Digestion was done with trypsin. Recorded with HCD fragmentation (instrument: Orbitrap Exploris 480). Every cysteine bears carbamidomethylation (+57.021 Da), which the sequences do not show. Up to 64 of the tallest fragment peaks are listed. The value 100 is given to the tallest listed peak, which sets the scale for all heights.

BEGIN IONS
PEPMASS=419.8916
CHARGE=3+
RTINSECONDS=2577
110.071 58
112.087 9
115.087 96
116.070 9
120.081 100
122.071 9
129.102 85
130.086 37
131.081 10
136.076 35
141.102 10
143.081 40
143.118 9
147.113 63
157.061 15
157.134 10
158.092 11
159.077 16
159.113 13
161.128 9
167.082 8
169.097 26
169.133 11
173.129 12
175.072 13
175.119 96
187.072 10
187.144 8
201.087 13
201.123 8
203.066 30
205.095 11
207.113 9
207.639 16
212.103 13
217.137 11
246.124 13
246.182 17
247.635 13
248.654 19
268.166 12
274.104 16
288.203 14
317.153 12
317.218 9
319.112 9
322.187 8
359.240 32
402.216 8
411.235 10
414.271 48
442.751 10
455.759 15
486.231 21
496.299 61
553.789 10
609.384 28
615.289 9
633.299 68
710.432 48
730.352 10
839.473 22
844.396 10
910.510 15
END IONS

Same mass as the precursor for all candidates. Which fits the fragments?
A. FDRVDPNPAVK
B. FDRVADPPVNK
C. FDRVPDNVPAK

Best fit: A
Matching b and y ions: 10 for A, 3 for B and 6 for C.

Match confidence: 99%
Annotation:
147.113 y1
246.182 y2
317.218 y3
159.113 y3 2+
414.271 y4
207.639 y4 2+
633.299 b5
317.153 b5 2+
730.352 b6
844.396 b7
129.102 y1-H2O
130.086 y1-NH3
615.289 b5-H2O
268.166 int. PAV
486.231 int. DRVD
112.087 Imm-R-NH3
120.081 Imm-F